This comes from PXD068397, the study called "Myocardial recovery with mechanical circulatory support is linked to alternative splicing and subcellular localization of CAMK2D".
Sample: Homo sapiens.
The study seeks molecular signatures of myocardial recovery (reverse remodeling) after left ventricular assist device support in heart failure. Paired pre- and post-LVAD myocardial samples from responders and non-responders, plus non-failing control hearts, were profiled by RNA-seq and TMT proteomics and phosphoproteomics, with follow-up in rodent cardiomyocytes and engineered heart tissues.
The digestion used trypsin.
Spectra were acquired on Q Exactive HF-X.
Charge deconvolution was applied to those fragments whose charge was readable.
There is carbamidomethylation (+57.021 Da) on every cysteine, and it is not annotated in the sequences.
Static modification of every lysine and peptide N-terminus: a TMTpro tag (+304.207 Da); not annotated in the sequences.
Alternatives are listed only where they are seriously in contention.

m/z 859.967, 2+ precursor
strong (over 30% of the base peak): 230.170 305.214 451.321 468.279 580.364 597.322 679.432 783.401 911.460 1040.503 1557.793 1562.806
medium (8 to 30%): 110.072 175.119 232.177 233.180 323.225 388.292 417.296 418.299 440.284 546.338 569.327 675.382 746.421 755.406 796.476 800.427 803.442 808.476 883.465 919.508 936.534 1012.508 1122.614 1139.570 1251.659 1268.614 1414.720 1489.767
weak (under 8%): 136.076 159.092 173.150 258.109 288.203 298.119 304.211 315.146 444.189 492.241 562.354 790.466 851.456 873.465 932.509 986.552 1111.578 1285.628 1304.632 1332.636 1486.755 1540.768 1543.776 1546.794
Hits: {"YEWQEVEK": "99%"}
Modified residues: only the fixed ones
Formula: C67[13C]14H121N13[15N]4O23
Cleavages seen: 7 of 7
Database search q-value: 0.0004
Source protein: Cyclin-dependent kinase inhibitor 1B (CDKN1B, P46527)
Protein positions: 74-81
Peak identities: 136.076 is Y immonium | 159.092 is W immonium | 258.109 is internal-QE | 305.214 is tag ion | 315.146 is internal-WQ | 440.284 is a1 | 444.189 is internal-EWQ | 451.321 is y1 | 468.279 is b1 | 562.354 is y2-H2O | 569.327 is a2 | 580.364 is y2 | 597.322 is b2 | 679.432 is y3 | 755.406 is a3 | 783.401 is b3 | 790.466 is y4-H2O | 808.476 is y4 | 851.456 is parent-NH3²⁺ | 883.465 is a4 | 911.460 is b4 | 919.508 is y5-NH3 | 936.534 is y5 | 1012.508 is a5 | 1040.503 is b5 | 1111.578 is a6 | 1122.614 is y6 | 1139.570 is b6 | 1251.659 is y7 | 1268.614 is b7